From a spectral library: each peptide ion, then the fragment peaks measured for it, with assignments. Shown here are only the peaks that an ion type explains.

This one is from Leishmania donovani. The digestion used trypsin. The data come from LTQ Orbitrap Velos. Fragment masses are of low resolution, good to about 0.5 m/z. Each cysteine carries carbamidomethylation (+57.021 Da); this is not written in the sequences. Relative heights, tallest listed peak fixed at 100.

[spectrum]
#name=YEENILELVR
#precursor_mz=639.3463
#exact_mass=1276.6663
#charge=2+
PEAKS
• 265.07:30% "a2"
• 274.19:21% "y2"
• 293.07:37% "b2"
• 387.28:57% "y3"
• 388.28:5% "y3 isotope"
• 422.23:9% "b3"
• 498.30:3% "y4-H2O"
• 516.39:74% "y4"
• 519.28:10% "b4-NH3"
• 536.20:13% "b4"
• 629.49:5% "y5"
• 649.33:25% "b5"
• 742.59:37% "y6"
• 745.44:17% "b6-NH3"
• 762.41:28% "b6"
• 856.53:45% "y7"
• 873.43:3% "b7-H2O"
• 874.51:8% "b7-NH3"
• 891.48:7% "b7"
• 985.54:100% "y8"
• 1004.52:13% "b8"
• 1086.53:5% "b9-NH3"
• 1103.61:33% "b9"
• 1114.60:7% "y9"
Confidence: 0.99

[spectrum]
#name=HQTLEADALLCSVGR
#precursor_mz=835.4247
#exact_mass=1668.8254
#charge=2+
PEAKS
• 248.12:11% "b2-H2O"
• 266.07:8% "b2"
• 561.27:8% "y5-NH3"
• 578.33:19% "y5"
• 680.44:4% "b6"
• 691.51:15% "y6"
• 777.33:4% "b7-H2O"
• 795.39:10% "b7"
• 804.45:24% "y7"
• 875.55:52% "y8"
• 961.61:5% "b9-H2O"
• 979.53:4% "b9"
• 990.45:42% "y9"
• 1061.57:51% "y10"
• 1092.52:12% "b10"
• 1172.57:6% "y11-H2O"
• 1190.65:31% "y11"
• 1303.71:23% "y12"
• 1304.52:10% "y12 isotope"
• 1386.69:13% "y13-H2O"
• 1404.78:100% "y13"
• 1532.73:7% "y14"
Confidence: 0.99

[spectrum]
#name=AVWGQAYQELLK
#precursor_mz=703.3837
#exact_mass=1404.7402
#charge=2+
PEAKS
• 260.18:17% "y2"
• 355.20:32% "y3-H2O"
• 357.12:21% "b3"
• 386.24:6% "a4"
• 414.22:24% "b4"
• 502.34:36% "y4"
• 514.23:7% "a5"
• 525.33:10% "b5-NH3 or y9^2+"
• 542.21:20% "b5"
• 585.34:10% "a6"
• 595.28:6% "b6-H2O"
• 613.30:42% "b6"
• 618.51:54% "y10^2+"
• 630.34:43% "y5"
• 668.32:34% "y11^2+"
• 759.39:13% "b7-NH3"
• 776.42:23% "b7 or y6-NH3"
• 793.42:86% "y6"
• 846.49:11% "y7-H2O"
• 864.48:100% "y7"
• 904.49:16% "b8"
• 975.55:10% "y8-NH3"
• 992.61:55% "y8"
• 1049.58:100% "y9"
• 1146.64:18% "b10"
• 1235.58:29% "y10"
• 1259.68:21% "b11"
Confidence: 0.99